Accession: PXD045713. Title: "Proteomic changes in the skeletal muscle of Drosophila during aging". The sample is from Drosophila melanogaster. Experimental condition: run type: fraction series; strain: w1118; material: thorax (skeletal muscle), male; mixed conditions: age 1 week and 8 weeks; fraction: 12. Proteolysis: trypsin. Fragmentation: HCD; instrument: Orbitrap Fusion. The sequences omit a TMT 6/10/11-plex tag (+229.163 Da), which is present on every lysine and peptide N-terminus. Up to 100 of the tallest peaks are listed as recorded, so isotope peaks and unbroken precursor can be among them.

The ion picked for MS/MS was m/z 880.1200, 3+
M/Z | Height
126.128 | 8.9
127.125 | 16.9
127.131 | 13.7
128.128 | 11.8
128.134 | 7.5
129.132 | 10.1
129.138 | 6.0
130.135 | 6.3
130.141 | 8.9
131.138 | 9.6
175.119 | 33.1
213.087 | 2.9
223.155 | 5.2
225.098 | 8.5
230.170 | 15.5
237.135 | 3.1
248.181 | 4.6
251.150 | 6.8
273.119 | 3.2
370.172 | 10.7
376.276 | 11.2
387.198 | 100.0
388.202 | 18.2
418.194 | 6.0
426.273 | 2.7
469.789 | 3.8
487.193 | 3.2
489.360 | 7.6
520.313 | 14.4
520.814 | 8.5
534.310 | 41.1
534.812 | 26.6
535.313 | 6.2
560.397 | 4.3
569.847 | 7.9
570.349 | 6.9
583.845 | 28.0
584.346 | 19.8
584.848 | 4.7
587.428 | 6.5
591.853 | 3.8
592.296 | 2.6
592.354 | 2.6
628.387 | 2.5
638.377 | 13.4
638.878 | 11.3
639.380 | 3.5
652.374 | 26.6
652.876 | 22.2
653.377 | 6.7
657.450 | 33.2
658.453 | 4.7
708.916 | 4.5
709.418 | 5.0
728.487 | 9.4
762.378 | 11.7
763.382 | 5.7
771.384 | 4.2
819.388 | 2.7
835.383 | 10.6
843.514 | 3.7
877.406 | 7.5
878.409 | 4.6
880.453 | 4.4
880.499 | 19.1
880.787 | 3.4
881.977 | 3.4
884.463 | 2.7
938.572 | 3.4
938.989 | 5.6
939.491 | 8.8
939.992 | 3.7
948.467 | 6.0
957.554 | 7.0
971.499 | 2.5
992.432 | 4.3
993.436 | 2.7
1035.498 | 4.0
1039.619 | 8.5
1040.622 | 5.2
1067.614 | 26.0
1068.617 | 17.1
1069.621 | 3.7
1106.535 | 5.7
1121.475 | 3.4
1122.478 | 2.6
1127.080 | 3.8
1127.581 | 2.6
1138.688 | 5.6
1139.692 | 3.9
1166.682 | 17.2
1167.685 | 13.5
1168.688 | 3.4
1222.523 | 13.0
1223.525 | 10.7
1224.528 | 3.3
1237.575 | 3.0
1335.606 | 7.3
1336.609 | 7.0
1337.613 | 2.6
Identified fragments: reporter ion = 126.128 | reporter ion = 127.125 | reporter ion = 127.131 | reporter ion = 128.128 | reporter ion = 128.134 | reporter ion = 129.132 | reporter ion = 129.138 | reporter ion = 130.135 | reporter ion = 130.141 | reporter ion = 131.138 | y1+ = 175.119 | int. DP = 213.087 | int. HL-CO = 223.155 | tag ion = 230.170 | int. VH = 237.135 | int. HL = 251.150 | y2-NH3+ = 273.119 | y3-NH3+ = 370.172 | y3+ = 387.198 | y3+ M+1 = 388.202 | b3++ = 426.273 | b4++ = 469.789 | b5++ = 534.310 | b5++ M+1 = 534.812 | b5++ M+2 = 535.313 | b6++ = 583.845 | b6++ M+1 = 584.346 | b6++ M+2 = 584.848 | b1+ = 587.428 | b7++ = 652.374 | b7++ M+1 = 652.876 | b7++ M+2 = 653.377 | b8++ = 708.916 | b8++ M+1 = 709.418 | y6+ = 762.378 | y6+ M+1 = 763.382 | y7+ = 877.406 | y7+ M+1 = 878.409 | b4+ = 938.572 | b12++ = 938.989 | b12++ M+1 = 939.491 | b12++ M+2 = 939.992 | y8+ = 992.432 | y8+ M+1 = 993.436 | a5+ = 1039.619 | a5+ M+1 = 1040.622 | b5+ = 1067.614 | b5+ M+1 = 1068.617 | b5+ M+2 = 1069.621 | y9+ = 1121.475 | y9+ M+1 = 1122.478 | a6+ = 1138.688 | a6+ M+1 = 1139.692 | b6+ = 1166.682 | b6+ M+1 = 1167.685 | b6+ M+2 = 1168.688 | y10+ = 1222.523 | y10+ M+1 = 1223.525 | y10+ M+2 = 1224.528 | y11+ = 1335.606 | y11+ M+1 = 1336.609 | y11+ M+2 = 1337.613
Assignment: KYTSEVHLTEDDLFDPDR - 0.99
Molecular formula: C111[13C]8H182N26[15N]2O39
Monoisotopic mass: 2637.3328 Da
Matched intensity: 73%
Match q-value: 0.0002
Neutral mass: 2637.338 Da
Stretches of unproven order: Y2-T3, L13-D15, P16-D17